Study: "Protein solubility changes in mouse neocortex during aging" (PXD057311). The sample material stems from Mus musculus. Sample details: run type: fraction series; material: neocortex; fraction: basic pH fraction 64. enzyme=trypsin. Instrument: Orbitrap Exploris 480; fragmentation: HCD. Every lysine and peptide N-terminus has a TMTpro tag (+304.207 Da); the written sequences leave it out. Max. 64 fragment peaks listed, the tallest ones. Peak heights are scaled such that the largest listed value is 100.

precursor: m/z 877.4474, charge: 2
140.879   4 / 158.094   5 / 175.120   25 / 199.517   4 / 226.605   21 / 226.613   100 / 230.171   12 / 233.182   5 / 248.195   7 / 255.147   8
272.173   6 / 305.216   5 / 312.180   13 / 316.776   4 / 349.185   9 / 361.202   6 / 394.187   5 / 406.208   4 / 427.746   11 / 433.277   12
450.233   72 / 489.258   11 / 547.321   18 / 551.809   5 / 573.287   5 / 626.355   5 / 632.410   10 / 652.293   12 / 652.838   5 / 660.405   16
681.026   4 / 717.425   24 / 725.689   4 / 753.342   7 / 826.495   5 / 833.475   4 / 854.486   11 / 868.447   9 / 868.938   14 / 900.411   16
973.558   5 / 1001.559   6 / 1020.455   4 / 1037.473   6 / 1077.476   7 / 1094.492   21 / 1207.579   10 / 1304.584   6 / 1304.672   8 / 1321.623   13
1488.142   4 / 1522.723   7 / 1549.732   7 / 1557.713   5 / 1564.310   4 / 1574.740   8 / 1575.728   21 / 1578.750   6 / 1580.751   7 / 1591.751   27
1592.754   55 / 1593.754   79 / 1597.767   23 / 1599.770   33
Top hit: QNLGHFTSDTSSR (confidence 99%)
Calculated monoisotopic mass: 1752.8716 Da; Precursor error: +4.9 ppm; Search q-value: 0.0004; Source protein: Tomoregulin-1 (Tmeff1, Q6PFE7); Species: Mus musculus; Neutral mass: 1752.880 Da
Identified fragments:
158.094: y1-NH3
175.120: y1
305.216: tag ion
349.185: y3
433.277: b1
450.233: y4
547.321: b2
551.809: b7++
632.410: a3
652.293: y6
652.838: b9++
660.405: b3
717.425: b4
753.342: y7
826.495: a5
854.486: b5
868.447: precursor-H2O++
868.938: precursor-NH3++
900.411: y8
973.558: a6
1001.559: b6
1020.455: y9-NH3
1037.473: y9
1077.476: y10-NH3
1094.492: y10
1207.579: y11
1304.584: y12-NH3
1304.672: b9
1321.623: y12